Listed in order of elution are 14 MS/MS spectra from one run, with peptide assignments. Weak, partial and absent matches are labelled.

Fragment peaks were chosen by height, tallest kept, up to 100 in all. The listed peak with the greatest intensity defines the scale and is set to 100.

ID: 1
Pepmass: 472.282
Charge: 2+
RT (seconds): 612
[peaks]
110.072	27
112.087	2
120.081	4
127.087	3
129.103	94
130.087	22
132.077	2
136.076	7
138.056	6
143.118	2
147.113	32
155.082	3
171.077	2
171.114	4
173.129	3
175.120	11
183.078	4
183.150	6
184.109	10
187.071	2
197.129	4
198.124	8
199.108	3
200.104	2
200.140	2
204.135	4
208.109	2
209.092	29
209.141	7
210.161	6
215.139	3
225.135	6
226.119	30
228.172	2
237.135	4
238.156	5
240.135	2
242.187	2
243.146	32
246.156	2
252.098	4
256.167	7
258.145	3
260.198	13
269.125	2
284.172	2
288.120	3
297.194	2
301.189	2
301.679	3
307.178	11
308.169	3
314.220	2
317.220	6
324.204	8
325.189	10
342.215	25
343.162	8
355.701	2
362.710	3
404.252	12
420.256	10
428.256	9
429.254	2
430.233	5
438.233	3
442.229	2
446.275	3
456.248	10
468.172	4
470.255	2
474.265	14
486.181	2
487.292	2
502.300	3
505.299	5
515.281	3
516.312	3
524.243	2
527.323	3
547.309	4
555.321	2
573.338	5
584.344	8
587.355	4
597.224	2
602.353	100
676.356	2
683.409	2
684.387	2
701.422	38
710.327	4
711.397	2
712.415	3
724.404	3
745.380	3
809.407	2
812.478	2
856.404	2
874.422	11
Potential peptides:
1. NKVPTSGLK (secure)
Peak annotations:
- y1-H2O, 129.103
- y1-NH3, 130.087
- internal GL-CO, 143.118
- y1, 147.113
- internal GL, 171.114
- internal VP, 197.129
- internal PT, 199.108
- b2-H2O, 225.135
- b2-NH3, 226.119
- internal KV, 228.172
- internal SGL-H2O, 240.135
- y2-H2O, 242.187
- b2, 243.146
- internal SGL, 258.145
- y2, 260.198
- y6(2+), 301.679
- a3, 314.220
- y3, 317.220
- b3-H2O, 324.204
- b3-NH3, 325.189
- b3, 342.215
- internal PTSG, 343.162
- y4, 404.252
- internal PTSGL, 456.248
- y5-H2O, 487.292
- y5, 505.299
- y6-H2O, 584.344
- y6, 602.353
- y7-H2O, 683.409
- y7, 701.422

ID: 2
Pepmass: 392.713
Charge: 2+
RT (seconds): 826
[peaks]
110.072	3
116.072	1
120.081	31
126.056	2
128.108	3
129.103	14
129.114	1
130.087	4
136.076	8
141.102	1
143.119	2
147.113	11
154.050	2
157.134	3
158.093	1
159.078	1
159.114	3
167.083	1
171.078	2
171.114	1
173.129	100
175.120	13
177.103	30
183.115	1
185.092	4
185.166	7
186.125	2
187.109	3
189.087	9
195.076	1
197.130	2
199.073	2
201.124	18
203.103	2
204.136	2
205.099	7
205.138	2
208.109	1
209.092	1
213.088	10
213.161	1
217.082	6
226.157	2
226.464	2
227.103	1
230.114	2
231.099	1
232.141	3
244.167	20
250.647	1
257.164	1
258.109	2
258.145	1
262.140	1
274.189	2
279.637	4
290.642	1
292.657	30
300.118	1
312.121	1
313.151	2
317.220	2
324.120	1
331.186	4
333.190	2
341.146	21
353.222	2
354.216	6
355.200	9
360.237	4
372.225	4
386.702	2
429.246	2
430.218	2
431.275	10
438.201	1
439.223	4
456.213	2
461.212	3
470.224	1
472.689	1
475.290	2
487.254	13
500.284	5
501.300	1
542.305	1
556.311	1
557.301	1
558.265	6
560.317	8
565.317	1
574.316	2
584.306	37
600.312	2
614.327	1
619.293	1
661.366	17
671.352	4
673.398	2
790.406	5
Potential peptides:
1. SLPDQPK (probable)
Peak annotations:
- y1-H2O, 129.103
- y1-NH3, 130.087
- y1, 147.113
- a2, 173.129
- b2-H2O, 183.115
- internal PD-CO, 185.092
- b2, 201.124
- internal PD, 213.088
- y2-H2O, 226.157
- y2, 244.167
- y5(2+), 292.657
- internal PDQ, 341.146
- y3-H2O, 354.216
- y3-NH3, 355.200
- y3, 372.225
- internal PDQP, 438.201
- y4-NH3, 470.224
- y4, 487.254
- y5, 584.306

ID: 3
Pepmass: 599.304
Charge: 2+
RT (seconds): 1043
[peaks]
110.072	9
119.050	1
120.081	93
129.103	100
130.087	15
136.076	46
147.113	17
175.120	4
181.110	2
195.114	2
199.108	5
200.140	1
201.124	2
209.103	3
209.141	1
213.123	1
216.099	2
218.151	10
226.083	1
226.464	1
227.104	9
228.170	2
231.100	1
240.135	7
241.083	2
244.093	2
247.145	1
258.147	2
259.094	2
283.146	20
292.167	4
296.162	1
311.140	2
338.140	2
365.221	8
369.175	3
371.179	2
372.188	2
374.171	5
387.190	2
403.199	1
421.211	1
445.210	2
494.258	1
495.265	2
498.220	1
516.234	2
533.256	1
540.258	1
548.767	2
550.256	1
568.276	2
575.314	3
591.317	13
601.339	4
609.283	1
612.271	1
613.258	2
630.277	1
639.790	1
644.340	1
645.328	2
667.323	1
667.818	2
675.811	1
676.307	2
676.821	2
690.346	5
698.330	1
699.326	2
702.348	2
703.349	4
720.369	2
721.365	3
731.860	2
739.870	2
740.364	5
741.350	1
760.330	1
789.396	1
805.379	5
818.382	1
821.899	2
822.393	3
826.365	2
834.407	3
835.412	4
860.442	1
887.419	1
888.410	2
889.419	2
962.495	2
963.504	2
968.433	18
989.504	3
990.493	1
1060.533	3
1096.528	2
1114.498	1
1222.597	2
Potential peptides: no confident match

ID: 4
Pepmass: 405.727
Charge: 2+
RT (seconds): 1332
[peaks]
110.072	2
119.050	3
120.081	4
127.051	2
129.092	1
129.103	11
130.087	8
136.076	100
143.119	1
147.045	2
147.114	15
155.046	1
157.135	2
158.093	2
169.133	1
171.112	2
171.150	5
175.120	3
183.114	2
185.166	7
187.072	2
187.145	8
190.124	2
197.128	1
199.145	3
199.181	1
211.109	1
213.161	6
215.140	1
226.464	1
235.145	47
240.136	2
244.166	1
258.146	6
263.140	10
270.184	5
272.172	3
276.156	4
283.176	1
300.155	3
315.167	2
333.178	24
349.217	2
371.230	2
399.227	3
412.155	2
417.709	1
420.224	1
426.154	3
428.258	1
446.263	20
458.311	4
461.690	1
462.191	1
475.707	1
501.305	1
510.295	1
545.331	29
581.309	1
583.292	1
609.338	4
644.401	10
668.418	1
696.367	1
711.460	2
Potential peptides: none found

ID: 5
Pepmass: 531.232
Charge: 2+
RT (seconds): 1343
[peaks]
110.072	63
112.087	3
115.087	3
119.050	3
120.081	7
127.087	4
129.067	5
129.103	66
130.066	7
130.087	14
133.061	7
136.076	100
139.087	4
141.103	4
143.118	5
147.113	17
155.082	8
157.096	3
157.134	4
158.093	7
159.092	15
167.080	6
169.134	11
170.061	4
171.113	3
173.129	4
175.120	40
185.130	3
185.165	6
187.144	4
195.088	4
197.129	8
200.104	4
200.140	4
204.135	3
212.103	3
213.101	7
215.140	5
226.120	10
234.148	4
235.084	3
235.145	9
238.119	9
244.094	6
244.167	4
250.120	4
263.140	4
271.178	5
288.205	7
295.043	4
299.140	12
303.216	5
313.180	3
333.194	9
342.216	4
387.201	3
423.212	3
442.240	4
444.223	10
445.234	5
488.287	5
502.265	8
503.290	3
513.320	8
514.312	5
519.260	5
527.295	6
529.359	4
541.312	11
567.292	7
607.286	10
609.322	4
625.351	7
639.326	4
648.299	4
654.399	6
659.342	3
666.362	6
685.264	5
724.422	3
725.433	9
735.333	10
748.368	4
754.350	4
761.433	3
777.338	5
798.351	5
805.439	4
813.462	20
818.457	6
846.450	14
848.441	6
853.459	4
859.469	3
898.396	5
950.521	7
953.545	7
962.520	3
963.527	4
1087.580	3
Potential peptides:
1. YYSEGEWK (probable)
Peak annotations:
- y1-H2O, 129.103
- y1-NH3, 130.087
- imm Y, 136.076
- y1, 147.113
- imm W, 159.092
- a2, 299.140
- y2, 333.194
- y3-H2O, 444.223
- y4, 519.260
- y5, 648.299
- y6, 735.333
- y7, 898.396

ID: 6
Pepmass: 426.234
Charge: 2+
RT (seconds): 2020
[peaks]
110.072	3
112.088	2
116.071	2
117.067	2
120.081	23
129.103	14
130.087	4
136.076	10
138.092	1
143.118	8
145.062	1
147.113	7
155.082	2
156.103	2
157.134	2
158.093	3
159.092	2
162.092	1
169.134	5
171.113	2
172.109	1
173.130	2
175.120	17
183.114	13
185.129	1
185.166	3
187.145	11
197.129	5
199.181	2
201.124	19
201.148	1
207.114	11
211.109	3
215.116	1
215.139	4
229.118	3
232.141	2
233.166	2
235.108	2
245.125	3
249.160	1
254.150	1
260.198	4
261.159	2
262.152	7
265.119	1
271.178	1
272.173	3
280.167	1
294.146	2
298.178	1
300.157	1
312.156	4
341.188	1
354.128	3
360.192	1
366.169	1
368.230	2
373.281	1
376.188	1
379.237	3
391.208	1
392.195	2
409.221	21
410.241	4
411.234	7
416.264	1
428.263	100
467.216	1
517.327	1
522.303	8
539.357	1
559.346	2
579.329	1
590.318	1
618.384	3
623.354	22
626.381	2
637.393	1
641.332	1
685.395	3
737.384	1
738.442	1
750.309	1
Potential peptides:
1. EVTLFSR (probable)
Peak annotations:
- imm R-NH3, 112.088
- imm F, 120.081
- y1-NH3, 158.093
- y1, 175.120
- a2, 201.124
- b2-H2O, 211.109
- b2, 229.118
- y2-NH3, 245.125
- y2, 262.152
- b3-H2O, 312.156
- y3-H2O, 391.208
- y3-NH3, 392.195
- y3, 409.221
- y4, 522.303
- b5, 590.318
- y5, 623.354

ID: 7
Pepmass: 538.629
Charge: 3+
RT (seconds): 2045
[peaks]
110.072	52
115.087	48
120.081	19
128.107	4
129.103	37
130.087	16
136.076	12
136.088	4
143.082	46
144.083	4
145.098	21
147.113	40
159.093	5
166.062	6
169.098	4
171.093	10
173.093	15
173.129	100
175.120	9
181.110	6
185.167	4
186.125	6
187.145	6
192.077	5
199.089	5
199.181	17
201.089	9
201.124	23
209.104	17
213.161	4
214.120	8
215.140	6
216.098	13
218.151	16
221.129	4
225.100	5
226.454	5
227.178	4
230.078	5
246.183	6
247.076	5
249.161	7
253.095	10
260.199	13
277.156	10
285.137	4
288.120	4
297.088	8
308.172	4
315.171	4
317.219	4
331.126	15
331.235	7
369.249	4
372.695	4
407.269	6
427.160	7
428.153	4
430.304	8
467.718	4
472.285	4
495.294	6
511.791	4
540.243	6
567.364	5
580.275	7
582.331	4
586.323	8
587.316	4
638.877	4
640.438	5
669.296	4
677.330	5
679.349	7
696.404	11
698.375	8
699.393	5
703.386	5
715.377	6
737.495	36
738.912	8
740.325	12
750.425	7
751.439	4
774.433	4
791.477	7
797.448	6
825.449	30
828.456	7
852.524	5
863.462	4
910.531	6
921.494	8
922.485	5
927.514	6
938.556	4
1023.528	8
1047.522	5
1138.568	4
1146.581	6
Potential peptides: no reliable match

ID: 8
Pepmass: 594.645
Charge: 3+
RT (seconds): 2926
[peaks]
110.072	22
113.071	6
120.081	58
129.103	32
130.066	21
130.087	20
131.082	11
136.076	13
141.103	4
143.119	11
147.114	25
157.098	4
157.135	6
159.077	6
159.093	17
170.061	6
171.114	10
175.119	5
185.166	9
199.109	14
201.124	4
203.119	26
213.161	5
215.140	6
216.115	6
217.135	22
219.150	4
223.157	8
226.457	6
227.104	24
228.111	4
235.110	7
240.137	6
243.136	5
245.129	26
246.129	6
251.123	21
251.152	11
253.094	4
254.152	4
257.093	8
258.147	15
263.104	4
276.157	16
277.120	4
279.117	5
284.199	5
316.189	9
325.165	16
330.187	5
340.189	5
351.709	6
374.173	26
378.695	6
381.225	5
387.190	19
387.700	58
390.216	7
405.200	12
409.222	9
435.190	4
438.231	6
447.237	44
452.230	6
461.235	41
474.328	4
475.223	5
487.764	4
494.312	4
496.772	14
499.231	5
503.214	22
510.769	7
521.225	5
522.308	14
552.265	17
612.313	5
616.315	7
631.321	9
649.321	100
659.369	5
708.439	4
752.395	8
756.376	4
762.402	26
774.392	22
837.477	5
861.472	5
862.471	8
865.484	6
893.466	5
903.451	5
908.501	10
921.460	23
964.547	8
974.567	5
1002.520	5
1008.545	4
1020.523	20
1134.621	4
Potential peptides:
1. GTLHIHDFVIPFEEK (secure)
Peak annotations:
- imm H, 110.072
- imm F, 120.081
- y1-H2O, 129.103
- y1-NH3, 130.087
- a2, 131.082
- y1, 147.114
- b2, 159.077
- internal VI-CO, 185.166
- internal VI, 213.161
- internal TL, 215.140
- internal PF-CO, 217.135
- internal LH-CO, 223.157
- internal DF-CO, 235.110
- internal PF, 245.129
- internal LH, 251.152
- internal HD, 253.094
- b3-H2O, 254.152
- y2-H2O, 258.147
- internal DF, 263.104
- y2, 276.157
- internal FE, 277.120
- y5(2+), 325.165
- b6(2+), 330.187
- internal PFE, 374.173
- b7-H2O(2+), 378.695
- a4, 381.225
- y3-H2O, 387.190
- b7(2+), 387.700
- y3, 405.200
- b4, 409.222
- b8-H2O(2+), 452.230
- b8(2+), 461.235
- a5, 494.312
- internal HDFV, 499.231
- internal PFEE, 503.214
- b9(2+), 510.769
- b5, 522.308
- y4, 552.265
- y5, 649.321
- b6, 659.369
- b7-H2O, 756.376
- y6, 762.402
- b7, 774.392
- y7, 861.472
- a8, 893.466
- b8-H2O, 903.451
- b8, 921.460
- b9-H2O, 1002.520
- y8, 1008.545
- b9, 1020.523

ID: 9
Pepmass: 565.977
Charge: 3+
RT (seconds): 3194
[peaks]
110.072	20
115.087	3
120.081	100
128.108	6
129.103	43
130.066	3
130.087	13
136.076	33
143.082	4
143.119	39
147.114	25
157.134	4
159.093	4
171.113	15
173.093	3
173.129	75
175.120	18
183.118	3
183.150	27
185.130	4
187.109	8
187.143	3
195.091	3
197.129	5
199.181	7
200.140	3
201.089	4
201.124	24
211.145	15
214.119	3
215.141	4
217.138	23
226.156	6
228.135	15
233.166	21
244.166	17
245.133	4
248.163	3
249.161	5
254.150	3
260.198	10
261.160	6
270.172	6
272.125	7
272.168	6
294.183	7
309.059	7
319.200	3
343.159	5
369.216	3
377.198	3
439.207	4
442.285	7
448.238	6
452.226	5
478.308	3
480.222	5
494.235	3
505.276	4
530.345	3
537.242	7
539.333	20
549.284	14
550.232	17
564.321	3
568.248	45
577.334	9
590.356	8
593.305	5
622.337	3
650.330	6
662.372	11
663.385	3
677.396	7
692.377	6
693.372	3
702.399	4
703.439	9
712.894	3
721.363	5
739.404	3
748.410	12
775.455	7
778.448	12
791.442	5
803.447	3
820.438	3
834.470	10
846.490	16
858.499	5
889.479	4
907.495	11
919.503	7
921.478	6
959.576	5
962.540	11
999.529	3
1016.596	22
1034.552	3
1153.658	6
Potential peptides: unassigned

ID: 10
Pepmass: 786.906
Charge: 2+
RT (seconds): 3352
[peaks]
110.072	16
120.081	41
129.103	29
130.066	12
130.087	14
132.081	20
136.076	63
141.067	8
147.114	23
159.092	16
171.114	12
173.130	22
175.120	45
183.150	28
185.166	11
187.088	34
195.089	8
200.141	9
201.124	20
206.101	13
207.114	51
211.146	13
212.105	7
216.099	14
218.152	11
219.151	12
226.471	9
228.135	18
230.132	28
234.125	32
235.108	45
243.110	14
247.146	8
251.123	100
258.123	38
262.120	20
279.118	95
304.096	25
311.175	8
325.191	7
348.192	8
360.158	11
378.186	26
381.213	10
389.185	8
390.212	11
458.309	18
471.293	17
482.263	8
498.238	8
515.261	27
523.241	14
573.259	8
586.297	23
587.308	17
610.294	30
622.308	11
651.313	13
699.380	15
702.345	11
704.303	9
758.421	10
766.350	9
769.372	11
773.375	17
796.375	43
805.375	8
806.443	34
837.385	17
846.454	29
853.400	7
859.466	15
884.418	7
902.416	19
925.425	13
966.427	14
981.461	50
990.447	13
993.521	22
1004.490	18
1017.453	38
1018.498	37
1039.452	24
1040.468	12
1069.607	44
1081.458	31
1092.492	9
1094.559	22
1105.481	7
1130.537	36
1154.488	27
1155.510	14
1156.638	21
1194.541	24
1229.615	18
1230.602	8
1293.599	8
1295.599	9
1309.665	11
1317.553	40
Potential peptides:
1. KASGNGDIKDNSAPAK (uncertain)
Peak annotations:
- y1-H2O, 129.103
- y1-NH3, 130.087
- y1, 147.114
- b2, 200.141
- y2-NH3, 201.124
- y2, 218.152
- b6-NH3, 498.238
- b6, 515.261
- y6, 587.308
- y7, 702.345
- y12, 1229.615
Likely also present: MFVLDEADEM[Oxidation]LSR (2+), giving y1 175.120, b2 279.118, b3 378.186, y5 651.313, y6 766.350, y7 837.385, y8 966.427, y9 1081.458, y10 1194.541, y11 1293.599

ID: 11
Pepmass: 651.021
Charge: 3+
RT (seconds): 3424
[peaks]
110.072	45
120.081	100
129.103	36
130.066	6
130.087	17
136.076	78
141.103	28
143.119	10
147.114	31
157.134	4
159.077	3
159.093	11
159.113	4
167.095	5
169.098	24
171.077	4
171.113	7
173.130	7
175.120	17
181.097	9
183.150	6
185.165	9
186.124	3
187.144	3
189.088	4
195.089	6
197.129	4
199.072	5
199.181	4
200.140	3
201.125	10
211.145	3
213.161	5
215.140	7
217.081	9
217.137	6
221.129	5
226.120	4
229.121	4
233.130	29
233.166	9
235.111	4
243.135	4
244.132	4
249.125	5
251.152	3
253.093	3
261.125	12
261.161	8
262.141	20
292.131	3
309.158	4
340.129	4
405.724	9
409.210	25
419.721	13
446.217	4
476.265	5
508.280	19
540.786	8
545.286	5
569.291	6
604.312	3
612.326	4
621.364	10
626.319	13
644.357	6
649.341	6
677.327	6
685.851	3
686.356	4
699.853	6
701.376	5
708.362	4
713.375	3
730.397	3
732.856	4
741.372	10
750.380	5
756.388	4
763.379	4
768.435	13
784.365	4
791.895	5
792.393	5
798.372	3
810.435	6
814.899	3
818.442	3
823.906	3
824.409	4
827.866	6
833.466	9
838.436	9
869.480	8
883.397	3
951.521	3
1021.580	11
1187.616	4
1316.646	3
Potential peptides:
1. LVAPAAGGHPRNPHSRSAR (uncertain)
Peak annotations:
- imm H, 110.072
- y3(2+), 167.095
- y1, 175.120
- a2, 185.165
- b2, 213.161
- y7(2+), 405.724
- y9(2+), 540.786
- y11-NH3(2+), 649.341
- y12(2+), 686.356
- y6, 713.375
- y14-H2O(2+), 741.372
- y14(2+), 750.380
- y7, 810.435

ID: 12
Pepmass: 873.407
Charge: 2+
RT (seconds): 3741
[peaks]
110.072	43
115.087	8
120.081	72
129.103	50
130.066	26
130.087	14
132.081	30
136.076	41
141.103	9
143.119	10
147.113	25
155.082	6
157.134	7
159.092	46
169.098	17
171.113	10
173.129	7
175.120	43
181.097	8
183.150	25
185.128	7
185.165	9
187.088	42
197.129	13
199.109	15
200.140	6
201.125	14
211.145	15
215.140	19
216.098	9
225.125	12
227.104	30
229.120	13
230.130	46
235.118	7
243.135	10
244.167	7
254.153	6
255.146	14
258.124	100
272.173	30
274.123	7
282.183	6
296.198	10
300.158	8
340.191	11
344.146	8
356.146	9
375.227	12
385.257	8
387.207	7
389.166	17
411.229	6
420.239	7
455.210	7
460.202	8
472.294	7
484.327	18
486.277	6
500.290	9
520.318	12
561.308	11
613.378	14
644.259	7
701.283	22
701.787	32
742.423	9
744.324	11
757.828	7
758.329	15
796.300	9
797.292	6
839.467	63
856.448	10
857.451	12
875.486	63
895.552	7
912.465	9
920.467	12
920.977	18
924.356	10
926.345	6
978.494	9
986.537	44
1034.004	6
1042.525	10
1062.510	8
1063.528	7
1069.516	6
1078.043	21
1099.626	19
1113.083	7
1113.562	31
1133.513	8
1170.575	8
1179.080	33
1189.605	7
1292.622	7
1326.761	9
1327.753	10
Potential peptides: no confident match

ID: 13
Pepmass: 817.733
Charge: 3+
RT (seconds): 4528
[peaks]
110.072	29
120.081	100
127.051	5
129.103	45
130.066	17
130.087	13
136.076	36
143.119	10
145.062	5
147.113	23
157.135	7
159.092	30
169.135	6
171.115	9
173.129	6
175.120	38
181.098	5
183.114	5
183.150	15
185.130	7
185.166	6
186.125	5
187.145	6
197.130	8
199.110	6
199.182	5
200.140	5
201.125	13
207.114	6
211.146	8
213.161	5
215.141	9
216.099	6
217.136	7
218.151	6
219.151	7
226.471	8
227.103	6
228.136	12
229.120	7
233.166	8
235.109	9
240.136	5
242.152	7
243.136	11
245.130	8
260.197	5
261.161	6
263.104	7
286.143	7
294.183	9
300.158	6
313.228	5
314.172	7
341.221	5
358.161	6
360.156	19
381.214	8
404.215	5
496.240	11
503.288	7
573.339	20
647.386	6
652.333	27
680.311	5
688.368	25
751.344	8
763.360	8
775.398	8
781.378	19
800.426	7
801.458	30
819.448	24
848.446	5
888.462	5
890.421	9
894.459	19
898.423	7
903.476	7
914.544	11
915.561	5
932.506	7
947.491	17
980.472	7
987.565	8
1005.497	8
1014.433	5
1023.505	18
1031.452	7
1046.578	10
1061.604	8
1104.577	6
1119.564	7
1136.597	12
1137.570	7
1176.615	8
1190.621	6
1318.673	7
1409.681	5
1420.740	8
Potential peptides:
1. AGKDEWNTEPFDFLIDGELVR (probable)
Peak annotations:
- imm F, 120.081
- imm W, 159.092
- y1, 175.120
- b3-NH3, 240.136
- internal IDG, 286.143
- internal GEL, 300.158
- internal PFD, 360.156
- y5, 573.339
- y6, 688.368
- y13(2+), 775.398
- y7, 801.458
- y8, 914.544
- b9-NH3, 1014.433
- b9, 1031.452
- y9, 1061.604
- y10, 1176.615
- y12, 1420.740

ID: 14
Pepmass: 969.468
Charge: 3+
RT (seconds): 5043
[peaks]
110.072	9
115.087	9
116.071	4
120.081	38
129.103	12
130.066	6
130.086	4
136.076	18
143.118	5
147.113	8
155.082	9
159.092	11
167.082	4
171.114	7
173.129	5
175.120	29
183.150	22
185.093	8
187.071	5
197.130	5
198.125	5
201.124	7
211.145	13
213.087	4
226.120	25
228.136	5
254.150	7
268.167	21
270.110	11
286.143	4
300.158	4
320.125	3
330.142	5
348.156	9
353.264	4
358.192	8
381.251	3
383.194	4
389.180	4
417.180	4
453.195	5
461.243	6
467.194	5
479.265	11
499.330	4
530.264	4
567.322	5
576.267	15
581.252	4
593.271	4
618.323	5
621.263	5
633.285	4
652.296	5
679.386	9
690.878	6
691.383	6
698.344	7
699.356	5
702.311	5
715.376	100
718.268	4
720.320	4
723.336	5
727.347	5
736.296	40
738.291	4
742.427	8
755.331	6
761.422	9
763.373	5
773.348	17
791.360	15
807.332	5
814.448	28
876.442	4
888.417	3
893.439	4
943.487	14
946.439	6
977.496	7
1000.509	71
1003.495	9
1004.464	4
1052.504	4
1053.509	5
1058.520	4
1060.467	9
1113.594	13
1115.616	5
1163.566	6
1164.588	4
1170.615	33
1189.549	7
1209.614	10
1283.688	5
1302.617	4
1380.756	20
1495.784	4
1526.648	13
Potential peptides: no reliable match

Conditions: The proteins underwent trypsin digestion. Precursor fragmentation: HCD.